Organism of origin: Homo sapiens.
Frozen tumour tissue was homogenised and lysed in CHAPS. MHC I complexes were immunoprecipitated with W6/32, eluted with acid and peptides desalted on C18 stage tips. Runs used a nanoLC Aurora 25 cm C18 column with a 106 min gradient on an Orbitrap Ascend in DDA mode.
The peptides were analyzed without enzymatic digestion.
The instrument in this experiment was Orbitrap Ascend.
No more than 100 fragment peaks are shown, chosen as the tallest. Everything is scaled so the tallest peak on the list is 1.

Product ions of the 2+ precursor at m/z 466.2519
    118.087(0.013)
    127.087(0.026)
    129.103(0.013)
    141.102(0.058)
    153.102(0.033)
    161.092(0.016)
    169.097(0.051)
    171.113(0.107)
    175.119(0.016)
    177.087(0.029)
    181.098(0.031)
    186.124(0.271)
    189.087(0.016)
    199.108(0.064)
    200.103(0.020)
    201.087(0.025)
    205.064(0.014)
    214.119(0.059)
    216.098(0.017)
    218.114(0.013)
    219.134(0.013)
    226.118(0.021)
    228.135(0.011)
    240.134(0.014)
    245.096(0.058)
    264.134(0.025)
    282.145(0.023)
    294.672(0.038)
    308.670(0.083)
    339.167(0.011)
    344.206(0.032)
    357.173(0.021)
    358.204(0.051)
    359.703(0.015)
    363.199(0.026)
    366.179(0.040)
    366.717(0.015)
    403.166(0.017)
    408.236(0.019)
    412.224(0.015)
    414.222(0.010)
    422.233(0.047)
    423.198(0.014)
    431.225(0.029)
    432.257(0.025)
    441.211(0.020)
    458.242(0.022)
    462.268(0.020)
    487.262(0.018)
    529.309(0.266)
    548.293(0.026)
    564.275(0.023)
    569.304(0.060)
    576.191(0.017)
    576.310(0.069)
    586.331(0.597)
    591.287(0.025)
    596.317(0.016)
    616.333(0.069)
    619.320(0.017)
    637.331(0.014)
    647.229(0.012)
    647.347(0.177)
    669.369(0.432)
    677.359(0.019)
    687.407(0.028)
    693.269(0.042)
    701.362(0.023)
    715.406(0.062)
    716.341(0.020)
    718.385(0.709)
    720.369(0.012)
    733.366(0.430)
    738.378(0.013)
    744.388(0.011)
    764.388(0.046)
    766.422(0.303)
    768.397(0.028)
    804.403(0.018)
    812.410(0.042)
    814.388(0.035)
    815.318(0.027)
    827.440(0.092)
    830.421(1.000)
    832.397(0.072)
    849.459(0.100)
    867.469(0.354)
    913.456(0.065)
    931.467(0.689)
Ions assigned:
175.119  y1 +R
363.199  y3 +TS
462.268  y4 +V
576.310  y5 +N
647.347  y6 +A
718.385  y7 +A
214.119  b2 +NV
569.304  b6
701.362  y7-NH3
339.167  b4-NH3
186.124  a2
Possible identities:
* NVAANVTSR [0.99]
Chemical formula: C37H66N14O14
Precursor error: +1.0 ppm
Likely also present: TPM[+15.9949]GPGRTV (2+), giving y1 118.087, b2 199.108, y2 219.134, b4 403.166, y4 432.257, y5 529.309, y6 586.331, y7 733.366, b8 814.388, y8 830.421